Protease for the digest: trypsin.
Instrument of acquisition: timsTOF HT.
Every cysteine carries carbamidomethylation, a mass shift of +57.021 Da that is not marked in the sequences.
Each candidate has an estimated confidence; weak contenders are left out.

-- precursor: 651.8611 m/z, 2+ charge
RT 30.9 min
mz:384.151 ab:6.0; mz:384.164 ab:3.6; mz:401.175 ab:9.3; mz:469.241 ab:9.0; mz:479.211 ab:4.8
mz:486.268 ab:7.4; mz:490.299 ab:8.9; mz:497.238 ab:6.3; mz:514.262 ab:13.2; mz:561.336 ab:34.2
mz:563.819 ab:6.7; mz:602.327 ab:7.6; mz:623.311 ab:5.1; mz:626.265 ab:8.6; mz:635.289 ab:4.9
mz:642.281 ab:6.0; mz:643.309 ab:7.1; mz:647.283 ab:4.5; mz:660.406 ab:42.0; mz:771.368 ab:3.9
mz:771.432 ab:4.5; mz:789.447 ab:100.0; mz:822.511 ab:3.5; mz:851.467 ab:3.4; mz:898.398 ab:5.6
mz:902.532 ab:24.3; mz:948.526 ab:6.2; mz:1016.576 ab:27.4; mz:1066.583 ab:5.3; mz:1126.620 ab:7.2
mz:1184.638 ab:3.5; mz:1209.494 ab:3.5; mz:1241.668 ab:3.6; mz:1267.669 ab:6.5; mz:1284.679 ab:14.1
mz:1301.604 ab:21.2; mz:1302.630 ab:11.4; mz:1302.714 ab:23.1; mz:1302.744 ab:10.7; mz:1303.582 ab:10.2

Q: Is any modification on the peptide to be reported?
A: No reportable modification.

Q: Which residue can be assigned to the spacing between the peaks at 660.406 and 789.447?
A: Taking the difference yields 129.041, in agreement with glutamate (E), residue mass 129.043.

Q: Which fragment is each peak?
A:
m/z 384.15: b4-NH3
m/z 401.18: b4
m/z 486.27: a5
m/z 490.30: y4
m/z 497.24: b5-NH3
m/z 514.26: b5
m/z 561.34: y5
m/z 563.82: y10-H2O^2
m/z 643.31: b6
m/z 660.41: y6
m/z 771.43: y7-H2O
m/z 789.45: y7
m/z 902.53: y8
m/z 1016.58: y9
m/z 1126.62: y10-H2O
m/z 1184.64: y11-NH3

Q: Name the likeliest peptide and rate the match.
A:
  TGQNIEVATTLR, probability 0.99

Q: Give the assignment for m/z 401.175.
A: m/z: 401.175 | Ion: b4 | Description: the first 4 residues (TGQN), charge 1+

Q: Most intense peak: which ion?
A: The ion at m/z 789.447 is y7, corresponding to the last 7 residues (EVATTLR), charge 1+.

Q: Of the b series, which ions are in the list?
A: b4, b5 and b6.

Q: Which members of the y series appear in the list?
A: y4, y5, y6, y7, y8 and y9.